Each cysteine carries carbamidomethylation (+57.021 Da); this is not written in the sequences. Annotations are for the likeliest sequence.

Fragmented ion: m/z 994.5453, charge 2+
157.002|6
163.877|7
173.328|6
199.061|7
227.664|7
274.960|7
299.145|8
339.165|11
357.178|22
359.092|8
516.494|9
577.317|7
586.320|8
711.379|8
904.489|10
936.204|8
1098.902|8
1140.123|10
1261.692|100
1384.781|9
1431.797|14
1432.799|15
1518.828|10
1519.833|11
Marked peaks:
m/z 904.489: y_9+
m/z 1261.692: y_12+
m/z 1431.797: y_14+
m/z 1518.828: y_15+
m/z 357.178: b_3+
m/z 339.165: b_3-H2O+
m/z 1432.799: y_14+ iso1
m/z 1519.833: y_15+ iso1
Matches:
  EINLSGLPFLQVTSSLGGR [0.90]
Modified residues: none | Elemental formula: C88H146N24O28 | Theoretical neutral mass: 1987.0738 Da | Error: +1.1 ppm | Bonds covered: 5 of 18 | Source protein: Hypothetical lipoprotein (Fjoh_3314, A5FEP1) | Protein positions: 70-88 | Taxon: Flavobacterium johnsoniae | Stretches of unproven order: E1-N3, G6-L7, P8-L10, Q11-R19

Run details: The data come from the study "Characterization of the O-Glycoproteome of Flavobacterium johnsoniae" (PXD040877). Sample origin: Flavobacterium johnsoniae UW101. Sample details: strain: UW101; extract: SDS-PAGE gel bands, trypsin digest. Protease: trypsin. Run on Orbitrap Fusion Lumos.